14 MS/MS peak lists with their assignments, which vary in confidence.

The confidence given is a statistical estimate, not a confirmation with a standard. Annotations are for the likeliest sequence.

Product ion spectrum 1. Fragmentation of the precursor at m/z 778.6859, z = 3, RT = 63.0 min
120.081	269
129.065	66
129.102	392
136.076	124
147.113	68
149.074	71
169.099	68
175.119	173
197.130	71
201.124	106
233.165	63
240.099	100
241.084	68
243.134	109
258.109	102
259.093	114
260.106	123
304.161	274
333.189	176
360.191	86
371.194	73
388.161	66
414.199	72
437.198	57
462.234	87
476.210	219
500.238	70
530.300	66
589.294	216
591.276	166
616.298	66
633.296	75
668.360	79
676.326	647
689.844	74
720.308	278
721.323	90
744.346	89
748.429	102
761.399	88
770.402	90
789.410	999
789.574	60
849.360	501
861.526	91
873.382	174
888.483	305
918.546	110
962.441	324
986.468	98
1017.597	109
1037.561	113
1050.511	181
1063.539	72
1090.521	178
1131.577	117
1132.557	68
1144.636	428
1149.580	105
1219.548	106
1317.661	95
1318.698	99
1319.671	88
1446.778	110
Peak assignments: y1+ +R = 175.12, y3+ +SA = 333.19, y4+ +E = 462.23, y5+ +E = 591.28, y6+ +E = 720.31, y7+ +E = 849.36, y8+ +L = 962.44, y9+ +Q = 1090.52, y10+ +E = 1219.55, b2+ +MQ = 260.11, b3+ +Q = 388.16, b6+ +N[+0.9840]IQ = 744.35, b7+ +E = 873.38, b8+ +L = 986.47, internal IQE = 371.19, internal QELE = 500.24
Candidate peptides: {"MQQN[+0.9840]IQELEEQLEEEESAR": "moderate", "MQQNIQ[+0.9840]ELEEQLEEEESAR": "very low"}
The doubt is over which residue is modified.
Neutral mass: 2333.036 Da

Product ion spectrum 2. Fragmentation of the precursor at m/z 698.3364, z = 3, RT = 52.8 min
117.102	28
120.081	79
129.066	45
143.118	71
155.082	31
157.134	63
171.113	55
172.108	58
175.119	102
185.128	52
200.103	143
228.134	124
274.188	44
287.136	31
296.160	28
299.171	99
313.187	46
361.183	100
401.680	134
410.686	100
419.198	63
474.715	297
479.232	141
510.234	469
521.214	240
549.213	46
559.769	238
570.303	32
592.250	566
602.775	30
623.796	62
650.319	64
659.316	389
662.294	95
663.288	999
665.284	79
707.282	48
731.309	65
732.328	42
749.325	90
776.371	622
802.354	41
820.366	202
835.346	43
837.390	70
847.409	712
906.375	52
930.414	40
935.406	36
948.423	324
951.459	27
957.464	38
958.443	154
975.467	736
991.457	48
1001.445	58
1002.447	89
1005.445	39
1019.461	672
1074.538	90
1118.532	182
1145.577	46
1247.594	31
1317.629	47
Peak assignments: no ion series assigned
Candidate peptides: none found
Neutral mass: 2091.987 Da

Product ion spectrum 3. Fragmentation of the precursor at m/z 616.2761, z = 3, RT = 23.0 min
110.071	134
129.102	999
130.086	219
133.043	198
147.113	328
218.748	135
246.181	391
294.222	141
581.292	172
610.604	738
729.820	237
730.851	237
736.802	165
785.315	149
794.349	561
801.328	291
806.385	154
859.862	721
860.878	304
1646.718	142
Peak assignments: y1+ +K = 147.11, y2+ +V = 246.18, y13++ = 729.82, y14++ +E = 794.35, y15++ +M = 859.86, b13++ = 736.80, b14++ +E = 801.33, y1-H2O+ = 129.10, y1-NH3+ = 130.09, p-NH3+++ = 610.60, C(cam) immonium = 133.04
Candidate peptides: {"KMEDSVGC[+57.0215]LETAEEVK + a sodium ion in place of a proton (+21.982 Da) (site open)": "low"}
Neutral mass: 1845.806 Da

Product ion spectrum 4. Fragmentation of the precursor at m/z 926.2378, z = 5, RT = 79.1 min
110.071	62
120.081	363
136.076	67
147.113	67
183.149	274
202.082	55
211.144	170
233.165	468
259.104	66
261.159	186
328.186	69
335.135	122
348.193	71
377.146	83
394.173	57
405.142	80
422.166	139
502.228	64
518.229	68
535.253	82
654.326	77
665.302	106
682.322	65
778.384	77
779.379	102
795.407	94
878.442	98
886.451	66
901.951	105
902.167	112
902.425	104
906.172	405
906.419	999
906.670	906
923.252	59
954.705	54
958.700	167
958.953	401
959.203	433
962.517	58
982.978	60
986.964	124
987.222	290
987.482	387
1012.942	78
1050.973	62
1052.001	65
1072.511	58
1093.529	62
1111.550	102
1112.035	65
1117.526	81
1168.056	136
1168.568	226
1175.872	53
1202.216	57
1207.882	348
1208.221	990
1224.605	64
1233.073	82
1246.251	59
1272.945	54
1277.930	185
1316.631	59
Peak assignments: y1+ +K = 147.11, y8+ = 962.52, y15++ = 886.45, y17++ +AM = 987.48, y18++ +E = 1052.00, y19++ +M = 1117.53, y20++ +T = 1168.06, y30+++ = 1175.87, y31+++ +P = 1208.22, b2+ +FL = 261.16, b3+ +S = 348.19, b6+ +NGY = 682.32, b7+ +I = 795.41, b5-NH3+ = 502.23, b6-NH3+ = 665.30, b7-NH3+ = 778.38, b16-H2O++ = 878.44, a2+ = 233.17, a6+ = 654.33, internal SNG = 259.10, internal NGY = 335.14, internal SNGY = 422.17, H immonium = 110.07, F immonium = 120.08, Y immonium = 136.08
Candidate peptides: {"FLSNGYIPIPGQQDKDN[+0.9840]FQETMEAMHIMGFSHEEILSMLK": "low", "FLSNGYIPIPGQQDKDNFQ[+0.9840]ETMEAMHIMGFSHEEILSMLK": "very low", "FLSNGYIPIPGQQ[+0.9840]DKDNFQETMEAMHIMGFSHEEILSMLK": "very low", "FLSNGYIPIPGQ[+0.9840]QDKDNFQETMEAMHIMGFSHEEILSMLK": "very low"}
The doubt is over which residue is modified.
Neutral mass: 4626.153 Da

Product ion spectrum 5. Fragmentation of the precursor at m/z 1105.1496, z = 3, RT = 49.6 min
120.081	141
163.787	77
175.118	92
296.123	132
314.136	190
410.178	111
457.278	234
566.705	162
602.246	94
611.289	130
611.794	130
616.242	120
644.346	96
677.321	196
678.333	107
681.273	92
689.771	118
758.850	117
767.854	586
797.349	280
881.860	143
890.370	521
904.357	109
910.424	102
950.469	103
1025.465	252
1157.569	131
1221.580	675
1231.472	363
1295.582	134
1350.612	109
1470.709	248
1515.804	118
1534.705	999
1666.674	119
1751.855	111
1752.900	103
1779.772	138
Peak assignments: y1+ +R = 175.12, y7+ = 797.35, y8+ +I = 910.42, y9+ +D = 1025.47, y11+ +PV = 1221.58, y11++ = 611.29, y12+ +E = 1350.61, y14+ +PS = 1534.71, y14++ = 767.85, b10++ = 566.71, b11+ +V = 1231.47, b11++ = 616.24, b12++ +F = 689.77, b15+ +SSN = 1666.67, b16++ +L = 890.37, y14-CH4SO+ = 1470.71, y14-H2O++ = 758.85, b12-NH3++ = 681.27, b16-NH3++ = 881.86, internal PSE-H2O = 296.12, internal PSE = 314.14, F immonium = 120.08, y11++ 13C = 611.79
Candidate peptides: {"N[+0.9840]GEENKDDDNVFSSNLPSEPVDISTAM[+15.9949]SER": "low", "NGEEN[+0.9840]KDDDNVFSSNLPSEPVDISTAM[+15.9949]SER": "very low", "NGEENKDDDN[+0.9840]VFSSNLPSEPVDISTAM[+15.9949]SER": "very low"}
The doubt is over which residue is modified.
Neutral mass: 3312.427 Da

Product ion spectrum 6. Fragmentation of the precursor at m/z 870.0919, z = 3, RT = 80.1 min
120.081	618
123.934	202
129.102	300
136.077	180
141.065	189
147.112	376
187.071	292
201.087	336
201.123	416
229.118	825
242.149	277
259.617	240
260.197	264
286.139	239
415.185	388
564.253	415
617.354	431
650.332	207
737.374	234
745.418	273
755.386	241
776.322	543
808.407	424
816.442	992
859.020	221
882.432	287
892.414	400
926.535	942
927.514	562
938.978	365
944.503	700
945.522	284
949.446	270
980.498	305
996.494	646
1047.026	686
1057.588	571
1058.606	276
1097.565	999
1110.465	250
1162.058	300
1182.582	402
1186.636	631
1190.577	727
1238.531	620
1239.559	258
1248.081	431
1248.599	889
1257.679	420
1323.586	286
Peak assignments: y1+ +K = 147.11, y2+ +L = 260.20, y5+ +IDE = 617.35, y6+ +Q = 745.42, y7+ +A = 816.44, y8+ +Q = 944.50, y9+ +L = 1057.59, y10+ +E = 1186.64, y11+ +A = 1257.68, y15++ = 882.43, y16++ +L = 938.98, y17++ +D = 996.49, y18++ +T = 1047.03, y19++ +T = 1097.57, y20++ +E = 1162.06, y21++ +G = 1190.58, y22++ +D = 1248.08, b2+ +LD = 229.12, b3+ +G = 286.14, b4+ +E = 415.19, b10+ = 1110.47, b11+ +Q = 1238.53, y1-H2O+ = 129.10, y22-NH3++ = 1239.56, a2+ = 201.12, internal GE = 187.07, internal AE = 201.09, internal LQ = 242.15
Candidate peptides: {"LDGETTDLQDQIAELQAQIDELK with a sodium ion in place of a proton (+21.982 Da) (unlocalised)": "high"}
Neutral mass: 2607.254 Da

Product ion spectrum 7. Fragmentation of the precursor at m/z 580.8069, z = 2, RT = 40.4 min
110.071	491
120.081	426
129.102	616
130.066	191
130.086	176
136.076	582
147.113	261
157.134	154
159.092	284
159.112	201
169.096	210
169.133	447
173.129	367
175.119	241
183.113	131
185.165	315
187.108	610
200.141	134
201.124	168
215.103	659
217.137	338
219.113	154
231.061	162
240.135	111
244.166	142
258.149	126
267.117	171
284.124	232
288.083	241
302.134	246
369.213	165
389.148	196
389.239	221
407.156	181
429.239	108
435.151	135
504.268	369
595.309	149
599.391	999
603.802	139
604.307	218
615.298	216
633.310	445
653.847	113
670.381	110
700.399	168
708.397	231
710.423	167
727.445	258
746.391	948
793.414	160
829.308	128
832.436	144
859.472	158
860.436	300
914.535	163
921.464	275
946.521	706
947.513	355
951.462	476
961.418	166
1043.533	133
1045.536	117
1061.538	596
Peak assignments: y1+ +K = 147.11, y3+ +LE = 389.24, y4+ +N[+0.9840] = 504.27, y5+ +E = 633.31, y6+ +L = 746.39, y7+ +L = 859.47, y9+ +DS = 1061.54, b2+ +VD = 215.10, b3+ +S = 302.13, y1-H2O+ = 129.10, y1-NH3+ = 130.09, y2-H2O+ = 258.15, y5-H2O+ = 615.30, y9-H2O+ = 1043.53, b3-H2O+ = 284.12, a2+ = 187.11, internal DSLL = 429.24
Candidate peptides: {"VDSLLEN[+0.9840]LEK": "very high"}
Modified residues: deamidation on N7 | Neutral mass: 1159.599 Da | Order not fixed by the main ion series: L8-E9

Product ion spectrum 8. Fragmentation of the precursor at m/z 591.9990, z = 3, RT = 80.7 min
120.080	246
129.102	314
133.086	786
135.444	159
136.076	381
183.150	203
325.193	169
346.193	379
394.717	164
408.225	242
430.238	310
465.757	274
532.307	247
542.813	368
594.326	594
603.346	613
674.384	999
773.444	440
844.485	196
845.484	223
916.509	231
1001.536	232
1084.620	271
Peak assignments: y6+ = 532.31, y7+ +A = 603.35, y8+ +A = 674.38, y9+ +V = 773.44, y10+ +A = 844.49, b7+ = 594.33, b12+ = 1001.54, y1-H2O+ = 129.10, internal PPAAA = 408.23
Candidate peptides: {"PATPGGLPPAAAVAAAAATAK": "high"}
Modified residues: none | Neutral mass: 1772.975 Da | Order not fixed by the main ion series: P1-L7, P8-A11, A16-K21

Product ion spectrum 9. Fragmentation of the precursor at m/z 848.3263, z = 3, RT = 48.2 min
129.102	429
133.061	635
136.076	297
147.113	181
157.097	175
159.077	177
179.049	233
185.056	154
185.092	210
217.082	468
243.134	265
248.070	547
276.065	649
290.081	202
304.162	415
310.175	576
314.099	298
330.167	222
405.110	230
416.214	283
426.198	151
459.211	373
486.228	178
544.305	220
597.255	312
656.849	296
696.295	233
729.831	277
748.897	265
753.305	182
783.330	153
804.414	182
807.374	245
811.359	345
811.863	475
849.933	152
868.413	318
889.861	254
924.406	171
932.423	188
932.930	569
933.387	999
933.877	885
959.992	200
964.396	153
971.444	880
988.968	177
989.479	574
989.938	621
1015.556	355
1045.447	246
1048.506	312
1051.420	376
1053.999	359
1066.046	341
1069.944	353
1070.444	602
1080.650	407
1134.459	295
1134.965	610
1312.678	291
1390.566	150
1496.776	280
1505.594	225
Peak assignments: y1+ +K = 147.11, y2+ +Y = 310.18, y5+ +GDD = 597.26, y6+ +W = 783.33, y11+ = 1390.57, y12+ +D = 1505.59, y12++ = 753.31, y14++ +C[+57.0215]I = 889.86, y15++ +S = 933.39, y16++ +L = 989.94, y17++ +C[+57.0215] = 1069.94, y18++ +E = 1134.46, b2+ +N[+0.9840]C[+57.0215] = 276.07, b3+ +E = 405.11, y1-H2O+ = 129.10, a2+ = 248.07, Y immonium = 136.08, y17++ 13C = 1070.44, y18++ 13C = 1134.97
Candidate peptides: {"N[+0.9840]C[+57.0215]EC[+57.0215]LSC[+57.0215]IDC[+57.0215]GKDFWGDDYK": "very high"}
Modified residues: deamidation on N1, carbamidomethylation on C2, carbamidomethylation on C4, carbamidomethylation on C7 and carbamidomethylation on C10 | Neutral mass: 2541.957 Da | Order not fixed by the main ion series: N1-C2, C7-I8, C10-F14, G16-D18

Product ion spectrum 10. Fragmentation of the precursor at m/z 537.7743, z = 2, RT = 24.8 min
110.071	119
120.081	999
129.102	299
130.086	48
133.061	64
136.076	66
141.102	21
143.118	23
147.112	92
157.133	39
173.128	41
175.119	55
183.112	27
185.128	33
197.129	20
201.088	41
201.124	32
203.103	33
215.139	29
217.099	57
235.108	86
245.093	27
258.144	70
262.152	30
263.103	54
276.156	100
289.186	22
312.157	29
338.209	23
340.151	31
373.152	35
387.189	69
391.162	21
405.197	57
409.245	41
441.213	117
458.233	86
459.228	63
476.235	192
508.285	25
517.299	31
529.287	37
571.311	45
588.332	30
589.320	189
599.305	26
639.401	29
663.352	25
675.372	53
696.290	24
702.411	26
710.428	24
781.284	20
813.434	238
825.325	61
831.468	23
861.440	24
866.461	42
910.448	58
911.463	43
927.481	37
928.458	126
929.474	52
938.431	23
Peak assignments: y1+ +K = 147.11, y2+ +E = 276.16, y3+ +E = 405.20, y4+ +A = 476.24, y5+ +L = 589.32, y6+ +L = 702.41, y8+ +D[-18.0106]Q = 927.48, b2+ +FD[-18.0106] = 245.09, b3+ +Q = 373.15, b8+ = 928.46, y1-H2O+ = 129.10, y1-NH3+ = 130.09, y2-H2O+ = 258.14, y3-H2O+ = 387.19, y4-H2O+ = 458.23, y5-H2O+ = 571.31, y7-NH3+ = 813.43, a2+ = 217.10, internal LA-CO = 157.13, internal LA = 185.13, internal AE = 201.09, F immonium = 120.08
Candidate peptides: {"FD[-18.0106]QLLAEEK": "high"}
Modified residues: dehydration on D2 | Neutral mass: 1073.534 Da | Order not fixed by the main ion series: none

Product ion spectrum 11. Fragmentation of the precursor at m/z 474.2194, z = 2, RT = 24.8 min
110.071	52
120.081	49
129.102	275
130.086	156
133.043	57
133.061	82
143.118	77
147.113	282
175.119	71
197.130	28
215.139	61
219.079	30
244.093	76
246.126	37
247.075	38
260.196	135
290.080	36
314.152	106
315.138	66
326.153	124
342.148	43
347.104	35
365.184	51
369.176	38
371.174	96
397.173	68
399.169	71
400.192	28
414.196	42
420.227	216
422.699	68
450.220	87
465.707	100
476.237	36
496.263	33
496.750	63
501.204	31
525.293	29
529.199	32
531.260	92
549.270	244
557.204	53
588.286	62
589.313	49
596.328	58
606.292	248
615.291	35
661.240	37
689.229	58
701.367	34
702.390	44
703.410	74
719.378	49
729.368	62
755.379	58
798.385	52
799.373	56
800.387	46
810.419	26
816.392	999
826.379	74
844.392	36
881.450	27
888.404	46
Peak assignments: y1+ +K = 147.11, y2+ +L = 260.20, y3+ +C[+57.0215] = 420.23, y4+ +E = 549.27, y5+ +G = 606.29, y6+ +L = 719.38, y7+ +D[-18.0106] = 816.39, b3+ +MD[-18.0106]L = 342.15, b4+ +G = 399.17, y1-H2O+ = 129.10, y1-NH3+ = 130.09, y4-H2O+ = 531.26, y5-H2O+ = 588.29, y6-H2O+ = 701.37, y7-H2O+ = 798.39, y7-NH3+ = 799.37, a3+ = 314.15, a4+ = 371.17, p-NH3++ = 465.71, internal EC[+57.0215] = 290.08, internal GEC[+57.0215] = 347.10, internal D[-18.0106]LGE = 397.17, C(cam) immonium = 133.04
Candidate peptides: {"MD[-18.0106]LGEC[+57.0215]LK": "high"}
Modified residues: dehydration on D2 and carbamidomethylation on C6 | Neutral mass: 946.424 Da | Order not fixed by the main ion series: none

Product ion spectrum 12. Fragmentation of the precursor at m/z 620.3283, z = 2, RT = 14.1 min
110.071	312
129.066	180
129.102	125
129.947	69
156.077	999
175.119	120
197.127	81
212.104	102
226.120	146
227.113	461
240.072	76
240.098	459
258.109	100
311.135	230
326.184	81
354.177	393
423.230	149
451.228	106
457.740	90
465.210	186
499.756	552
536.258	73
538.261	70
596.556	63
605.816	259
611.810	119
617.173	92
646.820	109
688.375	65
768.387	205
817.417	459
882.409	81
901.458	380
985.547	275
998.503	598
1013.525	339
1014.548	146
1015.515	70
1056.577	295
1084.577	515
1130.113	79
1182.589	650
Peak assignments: y1+ +H = 156.08, y2+ +A = 227.11, y3+ +V = 326.18, y4+ +P = 423.23, b6+ = 688.38, b7+ +E = 817.42, b8++ +P = 457.74, b9+ +V = 1013.53, b10+ +A = 1084.58, a9+ = 985.55, a10+ = 1056.58, p-NH3++ = 611.81, H immonium = 110.07
Candidate peptides: {"RFVTPSEPVAH": "very high"}
Modified residues: none | Neutral mass: 1238.642 Da | Order not fixed by the main ion series: R1-S6

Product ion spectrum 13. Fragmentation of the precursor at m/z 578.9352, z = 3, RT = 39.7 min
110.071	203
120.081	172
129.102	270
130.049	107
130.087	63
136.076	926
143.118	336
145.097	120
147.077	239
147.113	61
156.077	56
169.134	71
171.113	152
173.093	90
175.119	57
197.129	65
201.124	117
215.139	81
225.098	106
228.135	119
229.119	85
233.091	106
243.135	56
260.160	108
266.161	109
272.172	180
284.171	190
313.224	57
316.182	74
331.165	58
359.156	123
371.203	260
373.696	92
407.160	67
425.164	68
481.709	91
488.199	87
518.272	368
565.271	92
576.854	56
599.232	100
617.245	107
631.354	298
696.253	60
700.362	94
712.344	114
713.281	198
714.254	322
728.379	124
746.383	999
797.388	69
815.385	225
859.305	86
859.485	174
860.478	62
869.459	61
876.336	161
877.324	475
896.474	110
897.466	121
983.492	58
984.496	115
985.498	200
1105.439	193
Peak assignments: y1+ +K = 147.11, y2+ +H = 284.17, y3+ +S = 371.20, y4+ +F = 518.27, y5+ +L = 631.35, y5++ = 316.18, y6+ +D = 746.38, y6++ = 373.70, b3+ +KDD = 359.16, b4+ +E = 488.20, b5+ +E[-18.0106] = 599.23, b6+ +N = 713.28, b7+ +Y = 876.34, y1-H2O+ = 129.10, y1-NH3+ = 130.09, y2-H2O+ = 266.16, y6-H2O+ = 728.38, b6-NH3+ = 696.25, b7-NH3+ = 859.31, a3+ = 331.17, internal LD-CO = 201.12, internal SH = 225.10, internal LD = 229.12, H immonium = 110.07, F immonium = 120.08, Y immonium = 136.08
Candidate peptides: {"KDDEE[-18.0106]NYLDLFSHK": "moderate", "KDDE[-18.0106]ENYLDLFSHK": "very low"}
The doubt is over which residue is modified.
Neutral mass: 1733.784 Da

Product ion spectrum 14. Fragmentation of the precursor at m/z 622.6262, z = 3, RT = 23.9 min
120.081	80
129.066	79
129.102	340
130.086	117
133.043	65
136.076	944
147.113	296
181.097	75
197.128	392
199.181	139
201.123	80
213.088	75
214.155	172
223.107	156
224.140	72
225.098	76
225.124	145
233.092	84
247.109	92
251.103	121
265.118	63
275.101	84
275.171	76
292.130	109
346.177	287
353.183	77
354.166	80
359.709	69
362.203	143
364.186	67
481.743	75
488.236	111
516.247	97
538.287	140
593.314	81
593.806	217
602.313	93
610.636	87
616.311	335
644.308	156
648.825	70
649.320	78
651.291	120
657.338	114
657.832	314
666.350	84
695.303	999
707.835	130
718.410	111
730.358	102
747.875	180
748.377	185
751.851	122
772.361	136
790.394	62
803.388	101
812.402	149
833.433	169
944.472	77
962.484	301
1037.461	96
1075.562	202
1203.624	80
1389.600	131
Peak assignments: y1+ +K = 147.11, y6+ = 790.39, y11+ = 1389.60, y11++ = 695.30, y12++ +I = 751.85, b2+ +YS = 251.10, b3+ +L = 364.19, y1-H2O+ = 129.10, y1-NH3+ = 130.09, y2-NH3+ = 201.12, b2-H2O+ = 233.09, b3-H2O+ = 346.18, a2+ = 223.11, Y immonium = 136.08
Candidate peptides: {"YSLIPDEEEEKEE[+57.0215]AK": "very low", "YSLIPDEEEE[+57.0215]KEEAK": "very low", "YSLIPDEEEEKE[+57.0215]EAK": "very low", "YSLIPDEEEEK[+57.0215]EEAK": "very low"}
The doubt is over which residue is modified.
Neutral mass: 1864.857 Da

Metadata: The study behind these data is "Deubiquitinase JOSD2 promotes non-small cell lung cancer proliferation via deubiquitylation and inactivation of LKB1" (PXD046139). Sample species: Homo sapiens. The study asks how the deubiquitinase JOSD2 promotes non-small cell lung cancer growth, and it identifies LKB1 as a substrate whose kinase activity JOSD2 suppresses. Recorded for this sample: material: cell lysate affinity pull-down. For digestion, trypsin was used. Fragmentation was carried out by HCD, with Q Exactive Plus as the instrument.